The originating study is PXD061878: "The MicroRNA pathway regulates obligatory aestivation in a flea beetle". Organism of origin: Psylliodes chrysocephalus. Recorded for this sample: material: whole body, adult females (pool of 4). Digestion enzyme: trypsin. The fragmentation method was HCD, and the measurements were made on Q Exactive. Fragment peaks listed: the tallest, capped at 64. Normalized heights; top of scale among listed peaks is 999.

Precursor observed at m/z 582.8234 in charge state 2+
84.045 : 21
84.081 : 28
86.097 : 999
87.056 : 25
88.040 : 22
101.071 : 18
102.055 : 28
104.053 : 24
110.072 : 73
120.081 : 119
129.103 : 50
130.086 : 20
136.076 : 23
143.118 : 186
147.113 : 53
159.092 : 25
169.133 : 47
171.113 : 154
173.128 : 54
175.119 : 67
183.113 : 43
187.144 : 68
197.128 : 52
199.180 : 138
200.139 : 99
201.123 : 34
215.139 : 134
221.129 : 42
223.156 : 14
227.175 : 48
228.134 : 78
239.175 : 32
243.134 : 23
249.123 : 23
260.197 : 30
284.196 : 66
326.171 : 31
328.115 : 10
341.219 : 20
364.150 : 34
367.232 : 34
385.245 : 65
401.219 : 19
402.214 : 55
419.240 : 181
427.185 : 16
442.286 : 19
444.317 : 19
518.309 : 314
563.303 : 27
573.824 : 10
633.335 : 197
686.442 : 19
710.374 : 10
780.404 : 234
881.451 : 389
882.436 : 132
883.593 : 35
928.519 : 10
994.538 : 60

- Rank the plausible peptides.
  GLITFDVPFR
Estimated confidence: almost certain
Not ruled out: n/a

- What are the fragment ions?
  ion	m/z
imm(L/I)	86.097
imm(D)	88.040
imm(F)	120.081
a(2)	143.118
int(VP-CO)	169.133
b(2)	171.113
y(1)	175.119
int(IT-CO)	187.144
int(VP)	197.128
int(LI-CO)	199.180
int(IT)	215.139
int(TF-CO)	221.129
int(LI)	227.175
int(TF)	249.123
b(3)	284.196
int(TFD)	364.150
b(4)-H2O	367.232
b(4)	385.245
y(3)-NH3	402.214
y(3)	419.240
y(4)	518.309
p-H2O++	573.824
y(5)	633.335
y(6)	780.404
y(7)	881.451
y(8)	994.538